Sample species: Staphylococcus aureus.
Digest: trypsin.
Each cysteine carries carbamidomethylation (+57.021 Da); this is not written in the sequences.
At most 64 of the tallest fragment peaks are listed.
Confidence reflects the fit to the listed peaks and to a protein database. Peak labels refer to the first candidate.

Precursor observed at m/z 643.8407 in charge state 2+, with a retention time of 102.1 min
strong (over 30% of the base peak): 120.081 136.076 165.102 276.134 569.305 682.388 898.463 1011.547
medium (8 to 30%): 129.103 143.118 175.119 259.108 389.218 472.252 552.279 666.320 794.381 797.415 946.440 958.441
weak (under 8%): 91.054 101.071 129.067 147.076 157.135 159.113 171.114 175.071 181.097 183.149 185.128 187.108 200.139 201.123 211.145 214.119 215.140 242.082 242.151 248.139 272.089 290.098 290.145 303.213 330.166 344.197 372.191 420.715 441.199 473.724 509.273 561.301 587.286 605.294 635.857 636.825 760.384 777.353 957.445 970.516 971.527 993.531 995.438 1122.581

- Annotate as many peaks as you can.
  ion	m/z
y1	175.119
y4	472.252
y5	569.305
y6	682.388
y7	797.415
y8	898.463
y9	1011.547
b2	276.134
b3	389.218
b5	605.294
y5-NH3	552.279
y9-H2O	993.531
y10-NH3	1122.581
y10-H2O(2+)	561.301
b2-NH3	259.108
b3-NH3	372.191
b5-H2O	587.286
a2	248.139
IP-CO internal	183.149
IP internal	211.145
LT internal	215.140
QL internal	242.151
LTD internal	330.166
imm(Q)	101.071
imm(F)	120.081

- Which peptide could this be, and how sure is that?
  FQLTDIPPAER
Probability: 99%
Other possibilities: none
Probable co-eluting peptide: SSDLKQTPLYQNYVDR [z=3] - b2 175.071, b3 290.098, y2 290.145, y5 666.320, b7 760.384, y6 794.381, y7 957.445, b9 970.516